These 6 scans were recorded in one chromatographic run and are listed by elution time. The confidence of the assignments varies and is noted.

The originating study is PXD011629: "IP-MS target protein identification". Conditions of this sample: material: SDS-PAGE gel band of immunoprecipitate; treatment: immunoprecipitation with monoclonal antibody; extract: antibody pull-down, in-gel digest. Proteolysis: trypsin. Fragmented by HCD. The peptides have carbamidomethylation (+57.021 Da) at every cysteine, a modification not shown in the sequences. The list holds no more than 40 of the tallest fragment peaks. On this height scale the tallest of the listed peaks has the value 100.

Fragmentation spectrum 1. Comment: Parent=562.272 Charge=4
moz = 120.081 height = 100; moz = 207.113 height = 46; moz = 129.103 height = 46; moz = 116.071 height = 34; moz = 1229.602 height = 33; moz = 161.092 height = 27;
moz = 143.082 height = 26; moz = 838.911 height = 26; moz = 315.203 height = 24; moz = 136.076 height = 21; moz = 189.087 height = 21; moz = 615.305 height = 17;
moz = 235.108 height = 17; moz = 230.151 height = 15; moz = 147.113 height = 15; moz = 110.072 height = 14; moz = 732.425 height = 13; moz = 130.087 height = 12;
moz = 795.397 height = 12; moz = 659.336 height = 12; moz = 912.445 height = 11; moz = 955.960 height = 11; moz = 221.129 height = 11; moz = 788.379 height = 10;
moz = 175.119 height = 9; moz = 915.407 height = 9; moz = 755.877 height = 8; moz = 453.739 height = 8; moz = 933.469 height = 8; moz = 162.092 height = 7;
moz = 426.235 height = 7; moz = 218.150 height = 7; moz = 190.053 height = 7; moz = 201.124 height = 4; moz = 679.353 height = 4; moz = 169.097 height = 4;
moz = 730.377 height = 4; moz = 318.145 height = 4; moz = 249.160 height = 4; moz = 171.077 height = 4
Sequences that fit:
* STFSFSMTKPSEKESEQPAK	0.99
Elemental formula: C97H152N24O35S
Calculated mass: 2245.0573 Da
Cleavages seen: 12 of 19
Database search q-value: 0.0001
Order not fixed by the main ion series: S1-T2, M7-T8, P10-K13, S15-Q17
Fragment annotation: 120.08 imm F, 207.11 int(FS-CO), 129.10 y1-H2O, 1229.60 y11, 161.09 a2, 838.91 y15^2, 315.20 y3, 189.09 b2, 615.31 y11^2, 235.11 int(FS), 230.15 int(TK), 147.11 y1, 130.09 y1-NH3, 795.40 y14^2, 659.34 y6, 912.45 y16^2, 955.96 y17^2, 788.38 y7, 426.24 y4-NH3, 218.15 y2, 201.12 y2-NH3, 679.35 y12^2, 169.10 int(PA), 318.15 b3-H2O, 171.08 b2-H2O

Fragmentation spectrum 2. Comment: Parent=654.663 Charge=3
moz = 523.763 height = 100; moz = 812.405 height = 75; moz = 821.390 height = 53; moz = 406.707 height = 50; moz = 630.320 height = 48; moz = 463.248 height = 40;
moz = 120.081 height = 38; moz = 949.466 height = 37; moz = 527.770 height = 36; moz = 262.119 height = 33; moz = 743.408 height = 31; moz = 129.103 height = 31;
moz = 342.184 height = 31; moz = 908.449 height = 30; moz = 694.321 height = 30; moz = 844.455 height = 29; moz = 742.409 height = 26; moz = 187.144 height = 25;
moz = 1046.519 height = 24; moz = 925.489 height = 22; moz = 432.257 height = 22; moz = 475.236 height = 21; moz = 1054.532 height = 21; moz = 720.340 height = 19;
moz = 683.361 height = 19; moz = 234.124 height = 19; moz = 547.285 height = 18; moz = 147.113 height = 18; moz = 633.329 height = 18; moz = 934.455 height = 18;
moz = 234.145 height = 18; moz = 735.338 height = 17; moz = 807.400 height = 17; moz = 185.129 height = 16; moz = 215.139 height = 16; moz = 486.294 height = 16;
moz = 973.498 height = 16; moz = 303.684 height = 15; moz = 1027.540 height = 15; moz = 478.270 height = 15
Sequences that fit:
* LRHFEELETIM[Oxidation]DREK	0.99
Elemental formula: C84H136N24O28S
Calculated mass: 1960.9677 Da
Cleavages seen: 9 of 14
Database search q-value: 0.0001
Order not fixed by the main ion series: L1-E5, R13-E14
Fragment annotation: 812.41 b6, 406.71 b6^2, 630.32 y5-CH4SO, 463.25 b7^2, 120.08 imm F, 527.77 b8^2, 743.41 y6-CH4SO, 129.10 y1-H2O, 342.18 b5^2, 908.45 y7, 694.32 y5, 844.46 y7-CH4SO, 187.14 int(TI-CO), 925.49 b7, 432.26 y3, 1054.53 b8, 683.36 b5, 547.29 y4, 147.11 y1, 633.33 precursor-CH4SO^3, 807.40 y6, 215.14 int(TI), 973.50 y8-CH4SO

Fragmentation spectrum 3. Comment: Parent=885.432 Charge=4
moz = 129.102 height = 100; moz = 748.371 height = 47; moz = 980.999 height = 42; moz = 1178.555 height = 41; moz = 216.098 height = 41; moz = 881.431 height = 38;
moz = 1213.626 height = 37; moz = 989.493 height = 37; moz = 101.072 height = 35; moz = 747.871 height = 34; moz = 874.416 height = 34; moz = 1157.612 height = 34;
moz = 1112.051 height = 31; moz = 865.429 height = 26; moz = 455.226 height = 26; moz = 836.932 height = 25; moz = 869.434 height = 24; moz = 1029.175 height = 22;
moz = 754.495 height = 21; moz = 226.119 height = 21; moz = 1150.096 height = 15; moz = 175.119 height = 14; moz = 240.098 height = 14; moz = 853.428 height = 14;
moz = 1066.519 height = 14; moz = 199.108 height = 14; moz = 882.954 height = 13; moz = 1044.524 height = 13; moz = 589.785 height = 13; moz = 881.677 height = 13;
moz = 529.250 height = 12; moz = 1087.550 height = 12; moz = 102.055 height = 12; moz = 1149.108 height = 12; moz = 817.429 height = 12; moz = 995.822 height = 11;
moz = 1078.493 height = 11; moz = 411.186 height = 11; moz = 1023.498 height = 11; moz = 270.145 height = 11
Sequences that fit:
* TPQQTSASQQM[Oxidation]LNFPDKGKEKPTDMQNFGLR	0.60
Fragment annotation: 981.00 y17^2, 1178.56 y10, 101.07 imm Q, 865.43 y7, 455.23 b4, 869.43 precursor-CH4SO^4, 175.12 y1, 199.11 b2, 589.79 y10^2, 102.06 imm E

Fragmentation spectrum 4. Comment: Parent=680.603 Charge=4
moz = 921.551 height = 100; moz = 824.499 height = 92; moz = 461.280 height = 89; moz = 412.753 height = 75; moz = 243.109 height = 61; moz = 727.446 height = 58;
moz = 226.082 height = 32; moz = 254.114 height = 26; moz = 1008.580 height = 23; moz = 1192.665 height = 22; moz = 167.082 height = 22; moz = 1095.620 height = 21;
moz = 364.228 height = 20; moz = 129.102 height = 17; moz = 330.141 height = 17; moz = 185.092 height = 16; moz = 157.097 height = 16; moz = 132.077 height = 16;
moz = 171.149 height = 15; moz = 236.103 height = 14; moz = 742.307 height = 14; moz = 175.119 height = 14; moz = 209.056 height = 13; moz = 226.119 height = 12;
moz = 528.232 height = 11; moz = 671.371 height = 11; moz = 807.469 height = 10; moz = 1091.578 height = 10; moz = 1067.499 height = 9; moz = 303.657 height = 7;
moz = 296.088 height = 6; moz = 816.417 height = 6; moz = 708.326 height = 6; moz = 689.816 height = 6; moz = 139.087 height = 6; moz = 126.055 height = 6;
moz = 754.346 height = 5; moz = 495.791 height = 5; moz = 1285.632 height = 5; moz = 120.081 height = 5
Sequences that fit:
* NQSPTEAEKPASSSLPSSPPPQLLTR	0.90
Elemental formula: C116H191N33O42
Calculated mass: 2718.3824 Da
Cleavages seen: 9 of 25
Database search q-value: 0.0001
Order not fixed by the main ion series: N1-Q2, P4-L15, P21-T25
Fragment annotation: 921.55 y8, 824.50 y7, 461.28 y8^2, 412.75 y7^2, 243.11 b2, 727.45 y6, 226.08 b2-NH3, 1008.58 y9, 1192.67 y11, 167.08 int(SP-H2O), 1095.62 y10, 364.23 y6^2, 330.14 b3, 185.09 int(SP), 157.10 int(SP-CO), 175.12 y1, 226.12 int(PQ), 528.23 int(PTEAE), 807.47 y7-NH3, 495.79 y9-H2O^2

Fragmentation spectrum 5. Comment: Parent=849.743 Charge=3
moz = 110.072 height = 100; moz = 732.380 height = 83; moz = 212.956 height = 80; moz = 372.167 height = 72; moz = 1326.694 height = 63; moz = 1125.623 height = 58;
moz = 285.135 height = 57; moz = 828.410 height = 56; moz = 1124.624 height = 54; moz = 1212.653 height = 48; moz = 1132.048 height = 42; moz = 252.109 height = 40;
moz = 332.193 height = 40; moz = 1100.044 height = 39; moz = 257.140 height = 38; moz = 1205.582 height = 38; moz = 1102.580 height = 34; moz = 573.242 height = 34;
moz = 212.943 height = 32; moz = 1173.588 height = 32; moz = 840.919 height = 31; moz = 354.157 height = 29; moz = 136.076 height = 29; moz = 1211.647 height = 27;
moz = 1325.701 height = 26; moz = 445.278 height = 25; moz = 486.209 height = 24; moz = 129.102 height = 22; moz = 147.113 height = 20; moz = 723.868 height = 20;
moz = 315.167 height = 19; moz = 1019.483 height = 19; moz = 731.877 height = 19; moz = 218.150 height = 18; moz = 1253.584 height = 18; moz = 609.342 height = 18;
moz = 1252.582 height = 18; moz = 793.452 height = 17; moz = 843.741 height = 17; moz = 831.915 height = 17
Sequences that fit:
* HFEELETIM[Oxidation]DREKEALEQQR	0.60
Fragment annotation: 110.07 imm H, 285.14 b2, 828.41 precursor-CH4SO^3, 1132.05 y18^2, 1100.04 y18-CH4SO^2, 257.14 a2, 1205.58 y19^2, 1173.59 y19-CH4SO^2, 843.74 precursor-H2O^3
Probable co-eluting peptide: AYHNSPAYLAYINAK, charge 2, m/z 848.43; its peaks: 147.11 y1, 218.15 y2, 332.19 y3, 372.17 b3, 445.28 y4, 486.21 b4, 573.24 b5

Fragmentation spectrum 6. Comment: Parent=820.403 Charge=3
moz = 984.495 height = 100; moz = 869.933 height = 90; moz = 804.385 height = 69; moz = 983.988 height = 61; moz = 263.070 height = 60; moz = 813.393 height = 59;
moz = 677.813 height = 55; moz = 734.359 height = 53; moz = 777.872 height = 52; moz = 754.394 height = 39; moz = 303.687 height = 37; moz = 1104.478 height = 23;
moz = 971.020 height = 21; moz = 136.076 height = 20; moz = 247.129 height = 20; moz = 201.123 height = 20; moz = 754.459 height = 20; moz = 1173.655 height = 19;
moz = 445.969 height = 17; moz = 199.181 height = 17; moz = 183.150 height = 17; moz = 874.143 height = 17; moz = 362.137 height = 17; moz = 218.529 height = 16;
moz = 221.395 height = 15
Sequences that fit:
* SSREEEVASELHLSALLDM[Oxidation]VDI	0.90
Elemental formula: C103H171N27O40S
Calculated mass: 2458.1897 Da
Cleavages seen: 8 of 21
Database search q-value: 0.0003
Order not fixed by the main ion series: S1-E10, L11-H12, L17-D18, M19-V20, D21-I22
Fragment annotation: 984.50 b18^2 iso1, 869.93 b16^2, 804.39 b15-H2O^2, 983.99 b18^2, 263.07 int(DM[Oxidation]), 813.39 b15^2, 677.81 b12^2, 734.36 b13^2, 777.87 b14^2, 1104.48 b10, 247.13 y2, 201.12 int(LS), 362.14 int(DM[Oxidation]V)